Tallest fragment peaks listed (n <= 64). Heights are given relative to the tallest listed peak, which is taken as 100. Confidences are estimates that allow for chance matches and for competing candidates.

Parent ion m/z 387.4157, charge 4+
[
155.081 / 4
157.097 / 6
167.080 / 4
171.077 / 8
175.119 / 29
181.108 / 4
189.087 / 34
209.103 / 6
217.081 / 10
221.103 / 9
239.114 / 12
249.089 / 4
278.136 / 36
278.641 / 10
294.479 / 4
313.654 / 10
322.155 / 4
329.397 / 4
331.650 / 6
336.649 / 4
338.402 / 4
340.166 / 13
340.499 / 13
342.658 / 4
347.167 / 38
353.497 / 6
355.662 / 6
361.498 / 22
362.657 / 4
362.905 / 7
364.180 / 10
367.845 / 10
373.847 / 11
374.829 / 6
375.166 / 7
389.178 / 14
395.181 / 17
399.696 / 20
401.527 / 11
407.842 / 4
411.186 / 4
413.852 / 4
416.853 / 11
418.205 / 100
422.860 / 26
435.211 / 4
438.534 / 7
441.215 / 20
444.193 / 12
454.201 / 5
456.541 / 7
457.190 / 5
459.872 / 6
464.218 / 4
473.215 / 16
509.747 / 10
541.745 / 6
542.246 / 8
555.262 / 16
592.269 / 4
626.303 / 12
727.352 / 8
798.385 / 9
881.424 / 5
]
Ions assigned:
  175.12 y1 +R
  347.17 y3 +GD
  418.21 y4 +A
  555.26 y5 +H
  278.14 y5 2+
  626.30 y6 +A
  313.65 y6 2+
  727.35 y7 +T
  364.18 y7 2+
  798.39 y8 +A
  399.70 y8 2+
  473.22 y9 2+ +M(+15.99)
  541.75 y10 2+ +H
  361.50 y10 3+
  592.27 y11 2+ +T
  395.18 y11 3+
  444.19 y12 3+ +M(+15.99)
  217.08 b2 +DT
  355.66 y7-NH3 2+
  881.42 y9-CH4SO
  441.22 y9-CH4SO 2+
  509.75 y10-CH4SO 2+
  189.09 a2
  181.11 int AH-CO
  209.10 int AH
  221.10 int TH-H2O
  239.11 int TH
  249.09 int TM(+15.99)
  457.19 int THM(+15.99)A
  542.25 y10 2+ isotope
Suggested sequence: DTM(+15.99)THM(+15.99)ATAHAGDR [99%]
Molecular formula: C59H95N21O24S2 | Mass error: +2.4 ppm | Explained intensity: 67% | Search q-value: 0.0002 | Protein: LEA9 (RvY_18030-1, A0A1D1W4A6) | Position in protein: 100-113 | Organism: Ramazzottius varieornatus

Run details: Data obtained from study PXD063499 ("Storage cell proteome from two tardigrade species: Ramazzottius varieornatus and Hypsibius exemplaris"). The study covers Ramazzottius varieornatus and Hypsibius exemplaris. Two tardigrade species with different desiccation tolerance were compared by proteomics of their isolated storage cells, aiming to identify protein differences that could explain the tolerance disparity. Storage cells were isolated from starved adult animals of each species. Recorded for this sample: material: storage cells; treatment: starved 48 h. The protein sample was treated with trypsin for digestion. Precursors were fragmented using HCD; instrument: Orbitrap Exploris 480.